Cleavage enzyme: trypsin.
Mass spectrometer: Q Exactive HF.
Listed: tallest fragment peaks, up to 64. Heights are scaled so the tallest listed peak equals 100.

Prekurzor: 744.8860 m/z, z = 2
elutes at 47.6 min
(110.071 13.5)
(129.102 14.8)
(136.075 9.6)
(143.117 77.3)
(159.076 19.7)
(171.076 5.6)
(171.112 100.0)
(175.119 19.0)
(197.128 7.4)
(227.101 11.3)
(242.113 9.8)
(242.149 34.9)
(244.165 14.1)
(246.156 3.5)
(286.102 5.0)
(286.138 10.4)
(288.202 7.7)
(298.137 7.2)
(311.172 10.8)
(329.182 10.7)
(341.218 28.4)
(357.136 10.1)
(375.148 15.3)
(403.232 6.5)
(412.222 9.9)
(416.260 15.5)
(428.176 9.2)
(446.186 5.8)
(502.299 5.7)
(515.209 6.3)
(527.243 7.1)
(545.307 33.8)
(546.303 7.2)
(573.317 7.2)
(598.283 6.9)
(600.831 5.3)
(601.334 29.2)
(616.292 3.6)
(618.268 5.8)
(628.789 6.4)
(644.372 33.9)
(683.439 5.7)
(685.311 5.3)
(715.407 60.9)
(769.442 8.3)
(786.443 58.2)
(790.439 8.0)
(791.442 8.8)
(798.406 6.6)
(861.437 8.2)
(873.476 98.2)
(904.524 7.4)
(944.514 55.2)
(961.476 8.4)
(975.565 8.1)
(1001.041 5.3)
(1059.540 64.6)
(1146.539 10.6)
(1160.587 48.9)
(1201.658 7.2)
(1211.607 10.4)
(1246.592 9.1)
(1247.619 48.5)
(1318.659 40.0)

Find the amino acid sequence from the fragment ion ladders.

The neutral mass of the precursor (m/z 744.8860, 2+) is 1487.757 Da.

The y ions, taken from the C-terminus, build up from water plus a proton (19.018):
y1 175.119: +156.101 = R
y2 288.202: +113.083 = L/I
y3 416.260: +128.058 = Q
y4 545.307: +129.047 = E
y5 644.372: +99.065 = V
y6 715.407: +71.035 = A
y7 786.443: +71.036 = A
y8 873.476: +87.033 = S
y9 944.514: +71.038 = A
y10 1059.540: +115.026 = D
y11 1160.587: +101.047 = T
y12 1247.619: +87.032 = S
y13 1318.659: +71.040 = A
How far from the last y ion to MH+? 170.11 = a gap that may be A + V, or G + L/I (this step gives no order)

The b ladder begins at 1.007 (a proton) and is read from the N-terminus:
b2 171.112: +170.105 = a gap that may be A + V, or G + L/I (this step gives no order)
b3 242.149: +71.037 = A
b4 329.182: +87.033 = S
b(n) 616.292: +287.110 = a gap that may be T + W (this step gives no order)

Combined: (170.105 Da)ASTDASAAVEQLR. These steps give only the mass of each gap. Leu and Ile weigh the same, so both are written L.

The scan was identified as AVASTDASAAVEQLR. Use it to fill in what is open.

170.105: AV, 170.106 by calculation
The peptide's calculated mass is 1487.758 Da.

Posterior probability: 99%
Marked peaks: a2 at 143.117, int AS at 159.076, b2 at 171.112, y1 at 175.119, b3 at 242.149, y2 at 288.202, b4-H2O at 311.172, b4 at 329.182, int ASTD at 375.148, b5-H2O at 412.222, y3 at 416.260, b6-H2O at 527.243, y4 at 545.307, b7-H2O at 598.283, b7 at 616.292, y5 at 644.372, b8-H2O at 685.311, y6 at 715.407, y7 at 786.443, y8 at 873.476, y9 at 944.514, y10 at 1059.540, y11 at 1160.587, y12 at 1247.619, y13 at 1318.659